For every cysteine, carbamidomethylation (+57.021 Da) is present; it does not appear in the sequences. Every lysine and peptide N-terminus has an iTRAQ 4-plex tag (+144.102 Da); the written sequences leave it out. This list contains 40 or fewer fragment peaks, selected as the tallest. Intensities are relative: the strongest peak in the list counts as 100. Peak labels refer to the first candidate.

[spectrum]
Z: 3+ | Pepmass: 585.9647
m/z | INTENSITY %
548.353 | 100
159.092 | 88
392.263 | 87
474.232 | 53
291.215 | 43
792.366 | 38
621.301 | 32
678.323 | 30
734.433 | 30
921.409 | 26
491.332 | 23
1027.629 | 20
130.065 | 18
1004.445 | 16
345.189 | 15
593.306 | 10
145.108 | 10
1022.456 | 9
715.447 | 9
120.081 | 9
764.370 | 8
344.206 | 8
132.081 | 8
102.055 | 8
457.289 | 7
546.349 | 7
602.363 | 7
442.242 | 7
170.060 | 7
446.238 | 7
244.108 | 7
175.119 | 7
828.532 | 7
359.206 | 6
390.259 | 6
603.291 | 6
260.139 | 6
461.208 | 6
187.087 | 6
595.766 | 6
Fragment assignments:
| m/z | ion |
|---|---|
| 102.06 | imm(E) |
| 120.08 | imm(F) |
| 145.11 | cleaved tag |
| 159.09 | imm(W) |
| 244.11 | int WG |
| 291.22 | y1+ |
| 345.19 | b2+ |
| 359.21 | y5-NH3++ |
| 392.26 | y2+ |
| 446.24 | a3+ |
| 474.23 | b3+ |
| 491.33 | y3+ |
| 548.35 | y4+ |
| 593.31 | a4+ |
| 603.29 | b4-H2O+ |
| 621.30 | b4+ |
| 678.32 | b5+ |
| 734.43 | y5+ |
| 764.37 | a6+ |
| 792.37 | b6+ |
| 921.41 | b7+ |
| 1004.45 | b8-H2O+ |
| 1022.46 | b8+ |
Candidate sequences:
  AEEFGNETWGVTK	confident, 99%
PTMs: only the fixed ones | Chemical formula: C73[13C]6H118N18[15N]2O25 | Theoretical neutral mass: 1754.8719 Da | Bonds covered: 11 of 12 | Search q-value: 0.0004 | Source protein: Calreticulin (Calr, P14211) | Protein positions: 339-351 | Organism: Mus musculus | Observed mass: 1754.872 Da | Cleavage: one end was not made by the enzyme | Order not fixed by the main ion series: A1-E2

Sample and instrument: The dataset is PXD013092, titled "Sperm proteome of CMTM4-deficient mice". Organism of origin: Mus musculus. Sample conditions: material: sperm; itraq mix: Cmtm4 knockout and wild type. Digestion protease: trypsin. Run on Q Exactive.